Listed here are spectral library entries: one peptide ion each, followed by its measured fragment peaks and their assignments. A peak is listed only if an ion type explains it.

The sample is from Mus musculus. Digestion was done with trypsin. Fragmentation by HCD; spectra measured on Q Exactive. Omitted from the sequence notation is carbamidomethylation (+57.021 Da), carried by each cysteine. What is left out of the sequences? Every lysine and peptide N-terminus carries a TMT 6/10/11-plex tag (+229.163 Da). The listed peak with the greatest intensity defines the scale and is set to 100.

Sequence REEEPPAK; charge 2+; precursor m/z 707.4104
1. 230.1705[59] "intact tag"
2. 376.2734[34] "y1"
3. 386.2722[26] "b1"
4. 515.3148[17] "b2"
5. 544.3660[29] "y3"
6. 641.4101[100] "y4"
7. 644.3477[38] "b3"
8. 698.8936[37] "precursor-NH3++"
9. 756.3612[19] "b4-NH3"
10. 773.3868[58] "b4"
Conf.: confident, 99%

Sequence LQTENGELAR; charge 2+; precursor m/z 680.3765
1. 102.0556[7] "imm(E)"
2. 112.0875[8] "imm(R-NH3)"
3. 158.0927[16] "y1-NH3"
4. 175.1193[54] "y1"
5. 229.1299[10] "y2-NH3"
6. 230.1705[100] "intact tag"
7. 246.1564[7] "y2"
8. 315.2598[25] "a1"
9. 342.2162[6] "y3-NH3"
10. 343.2548[33] "b1"
11. 359.2405[21] "y3"
12. 471.3137[21] "b2"
13. 545.3060[6] "y5"
14. 572.3618[9] "b3"
15. 642.3210[6] "y6-NH3"
16. 659.3475[16] "y6"
17. 671.8647[7] "precursor-NH3++"
18. 701.4039[15] "b4"
19. 788.3902[4] "y7"
20. 815.4484[7] "b5"
21. 872.4696[10] "b6"
22. 889.4374[9] "y8"
23. 973.5181[8] "a7"
24. 984.4879[5] "b7-NH3"
25. 1000.4751[8] "y9-NH3"
26. 1001.5117[31] "b7"
27. 1017.4959[10] "y9"
Conf.: confident, 99%

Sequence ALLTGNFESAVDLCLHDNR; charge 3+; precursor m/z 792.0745
1. 102.0556[7] "imm(E)"
2. 110.0718[22] "imm(H)"
3. 120.0812[100] "imm(F)"
4. 159.0767[7] "internal TG"
5. 175.1193[33] "y1"
6. 230.1705[60] "intact tag"
7. 253.0936[8] "internal HD"
8. 272.1359[16] "y2-NH3"
9. 273.2133[7] "a1"
10. 277.1186[8] "internal FE"
11. 289.1623[58] "y2"
12. 301.2077[21] "b1"
13. 404.1894[7] "y3"
14. 414.2919[41] "b2"
15. 527.3769[46] "b3"
16. 541.2491[11] "y4"
17. 628.4241[31] "b4"
18. 654.3321[10] "y5"
19. 685.4441[18] "b5"
20. 771.4915[8] "a6"
21. 799.4886[62] "b6"
22. 814.3635[10] "y6"
23. 927.4450[16] "y7"
24. 946.5554[8] "b7"
25. 1042.4747[14] "y8"
26. 1141.5404[7] "y9"
Conf.: confident, 99%

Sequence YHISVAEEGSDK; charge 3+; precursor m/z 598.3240
1. 102.0556[12] "imm(E)"
2. 110.0718[26] "imm(H)"
3. 173.0925[7] "internal AE-CO"
4. 201.0872[8] "internal AE"
5. 230.1707[80] "intact tag"
6. 265.6501[23] "b2++"
7. 322.1925[14] "b3++"
8. 356.7031[100] "b4-H2O++"
9. 365.2392[9] "a1"
10. 365.7084[64] "b4++"
11. 376.2762[73] "y1"
12. 393.2339[28] "b1"
13. 406.2371[21] "b5-H2O++"
14. 415.2424[14] "b5++"
15. 491.3036[17] "y2"
16. 502.2987[15] "a2"
17. 530.2938[92] "b2"
18. 578.3347[13] "y3"
19. 617.3439[8] "y4-H2O"
20. 635.3565[35] "y4"
21. 643.3784[14] "b3"
22. 712.3995[13] "b4-H2O"
23. 730.4104[12] "b4"
24. 764.3989[8] "y5"
Conf.: confident, 99%